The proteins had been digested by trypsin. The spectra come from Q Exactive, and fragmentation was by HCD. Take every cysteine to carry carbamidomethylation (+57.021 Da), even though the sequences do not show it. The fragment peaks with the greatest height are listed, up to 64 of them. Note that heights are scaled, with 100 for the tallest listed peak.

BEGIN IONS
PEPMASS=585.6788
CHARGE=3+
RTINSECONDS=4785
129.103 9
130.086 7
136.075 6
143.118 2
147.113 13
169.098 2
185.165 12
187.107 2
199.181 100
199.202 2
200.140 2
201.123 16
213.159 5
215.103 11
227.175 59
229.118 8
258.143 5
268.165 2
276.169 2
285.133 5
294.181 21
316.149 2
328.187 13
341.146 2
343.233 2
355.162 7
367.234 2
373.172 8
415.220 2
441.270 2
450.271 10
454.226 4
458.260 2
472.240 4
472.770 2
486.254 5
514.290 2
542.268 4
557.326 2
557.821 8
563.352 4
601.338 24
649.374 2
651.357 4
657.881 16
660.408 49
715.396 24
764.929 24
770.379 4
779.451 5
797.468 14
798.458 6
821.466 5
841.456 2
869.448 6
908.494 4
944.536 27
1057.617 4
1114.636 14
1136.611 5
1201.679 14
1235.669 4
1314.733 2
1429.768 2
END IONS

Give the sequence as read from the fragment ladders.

The precursor appears at m/z 585.6788 with charge 3+; its neutral mass is 1754.015 Da.

Take water plus a proton (19.018) as the start and read the y series from the C-terminus:
y1 147.113: +128.095 = K
y2 294.181: +147.068 = F
y? 450.271: +156.090 = possibly R, or G + V
y? 563.352: +113.081 = L/I
y? 660.408: +97.056 = P
y? 797.468: +137.060 = H
y? 944.536: +147.068 = F
y? 1057.617: +113.081 = L/I
y? 1114.636: +57.019 = G
y? 1201.679: +87.043 = S
Subtracting the last y ion from MH+: 553.34 = residues not identified by this step

b ions read from the N-terminal end; the starting point is a proton (1.007):
b2 227.175: +226.168 = a gap consistent with L/I + L/I
b4 441.270: +214.095 = possibly D + V

Across the two ladders, b 441.270 to the complement of y 1201.679: 113.08 = L/I

So far the sequence reads [226.168 Da][214.095 Da]LSGLFHPL[156.090 Da]FK, with masses in place of the unread parts. Each L may be isoleucine.

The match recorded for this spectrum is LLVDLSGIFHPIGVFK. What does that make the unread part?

226.168 Da is LL, whose residues add up to 226.168.
214.095 Da is VD, whose residues add up to 214.095.
156.090 Da is GV, whose residues add up to 156.090.
Total: 1754.013 Da calculated, 1754.015 Da from the precursor.

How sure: very high
Marked peaks: 147.11 y1 | 294.18 y2 | 450.27 y4 | 563.35 y5 | 660.41 y6 | 797.47 y7 | 944.54 y8 | 472.77 y8^2 | 1057.62 y9 | 1114.64 y10 | 557.82 y10^2 | 1201.68 y11 | 601.34 y11^2 | 1314.73 y12 | 657.88 y12^2 | 1429.77 y13 | 715.40 y13^2 | 764.93 y14^2 | 821.47 y15^2 | 227.18 b2 | 441.27 b4 | 129.10 y1-18 | 130.09 y1-17 | 276.17 y2-18 | 649.37 y12-17^2 | 199.18 a2 | 185.17 internal-LV-28 | 187.11 internal-VD-28 | 201.12 internal-LS | 213.16 internal-LV | 215.10 internal-VD | 229.12 internal-DL | 258.14 internal-LSG | 268.17 internal-PIG | 285.13 internal-FH | 316.15 internal-DLS | 328.19 internal-LVD | 367.23 internal-PIGV | 373.17 internal-DLSG | 415.22 internal-VDLS